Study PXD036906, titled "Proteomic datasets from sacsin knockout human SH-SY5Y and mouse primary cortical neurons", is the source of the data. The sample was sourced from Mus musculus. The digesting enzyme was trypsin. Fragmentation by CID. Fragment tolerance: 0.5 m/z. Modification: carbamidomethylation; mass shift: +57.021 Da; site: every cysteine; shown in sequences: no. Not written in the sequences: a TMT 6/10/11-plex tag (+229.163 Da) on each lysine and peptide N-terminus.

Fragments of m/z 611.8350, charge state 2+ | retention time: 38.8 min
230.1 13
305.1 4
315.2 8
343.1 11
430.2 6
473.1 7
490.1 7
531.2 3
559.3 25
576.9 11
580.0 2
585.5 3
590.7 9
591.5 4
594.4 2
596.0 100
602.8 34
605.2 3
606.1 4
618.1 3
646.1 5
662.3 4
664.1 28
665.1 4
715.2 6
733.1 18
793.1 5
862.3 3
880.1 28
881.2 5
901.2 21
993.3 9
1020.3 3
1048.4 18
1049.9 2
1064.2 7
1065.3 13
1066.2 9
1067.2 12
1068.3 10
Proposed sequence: LSESSPAFR (confidence 99%)
Mods: only the fixed ones | Elemental formula: C51[13C]4H88N13[15N]O17 | Intensity explained: 55% | Backbone bonds with an ion: 7 of 8 | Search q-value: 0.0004 | Protein match: tRNA (guanine(26)-N(2))-dimethyltransferase (Trmt1, Q3TX08) | Precursor neutral mass: 1221.655 Da | Stretches of unproven order: P6-A7
Interpreted peaks: 305.1 = y2-17; 315.2 = a1; 343.1 = b1; 430.2 = b2; 473.1 = y4-17; 490.1 = y4; 531.2 = a3; 559.3 = b3; 576.9 = y5; 602.8 = precursor-18^2; 618.1 = a4; 664.1 = y6; 665.1 = y6 M+1; 715.2 = b5-18; 733.1 = b5; 793.1 = y7; 862.3 = y8-18; 880.1 = y8; 881.2 = y8 M+1; 901.2 = b7; 1020.3 = a8; 1048.4 = b8